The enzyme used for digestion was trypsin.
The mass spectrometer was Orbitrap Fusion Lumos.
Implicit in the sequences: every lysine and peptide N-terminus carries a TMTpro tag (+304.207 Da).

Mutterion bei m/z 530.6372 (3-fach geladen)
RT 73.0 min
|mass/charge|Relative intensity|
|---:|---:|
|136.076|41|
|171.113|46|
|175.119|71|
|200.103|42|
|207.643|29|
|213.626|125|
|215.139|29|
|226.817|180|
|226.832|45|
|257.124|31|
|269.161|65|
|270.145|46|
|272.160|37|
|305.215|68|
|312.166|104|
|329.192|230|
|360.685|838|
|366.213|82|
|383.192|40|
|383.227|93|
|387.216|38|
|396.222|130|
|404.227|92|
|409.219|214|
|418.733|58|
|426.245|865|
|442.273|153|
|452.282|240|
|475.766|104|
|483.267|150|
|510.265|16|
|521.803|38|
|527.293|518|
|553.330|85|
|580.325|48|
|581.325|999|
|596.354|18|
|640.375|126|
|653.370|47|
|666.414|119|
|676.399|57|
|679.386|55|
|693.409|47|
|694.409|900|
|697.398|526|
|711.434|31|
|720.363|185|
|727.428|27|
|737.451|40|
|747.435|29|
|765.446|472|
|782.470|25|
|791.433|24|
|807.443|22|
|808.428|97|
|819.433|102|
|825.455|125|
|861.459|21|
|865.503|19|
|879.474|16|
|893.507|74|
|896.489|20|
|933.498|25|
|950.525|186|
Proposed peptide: FELAQGLTPPGR (very high)
PTMs: only the fixed ones
Calculated monoisotopic mass: 1588.8898 Da
Protein: Uncharacterized protein (Bd1662, Q6MMG9)
Location: 25-36
Taxon: Bdellovibrio bacteriovorus
Specificity: one end was not made by the enzyme
Peak labels: 175.12 -> y1 +R; 329.19 -> y3 +PG; 426.25 -> y4 +P; 213.63 -> y4²⁺; 527.29 -> y5 +T; 640.38 -> y6 +L; 697.40 -> y7 +G; 825.46 -> y8 +Q; 896.49 -> y9 +A; 452.28 -> b1 +F; 581.33 -> b2 +E; 694.41 -> b3 +L; 765.45 -> b4 +A; 893.51 -> b5 +Q; 950.53 -> b6 +G; 312.17 -> y3-NH3; 409.22 -> y4-NH3; 510.27 -> y5-NH3; 679.39 -> y7-H2O; 807.44 -> y8-H2O; 808.43 -> y8-NH3; 404.23 -> y8-H2O²⁺; 879.47 -> y9-NH3; 676.40 -> b3-H2O; 747.44 -> b4-H2O; 933.50 -> b6-NH3; 553.33 -> a2; 666.41 -> a3; 737.45 -> a4; 865.50 -> a5; 171.11 -> GL internal; 200.10 -> AQ internal; 215.14 -> LT internal; 257.12 -> AQG internal; 272.16 -> GLT internal; 305.22 -> whole tag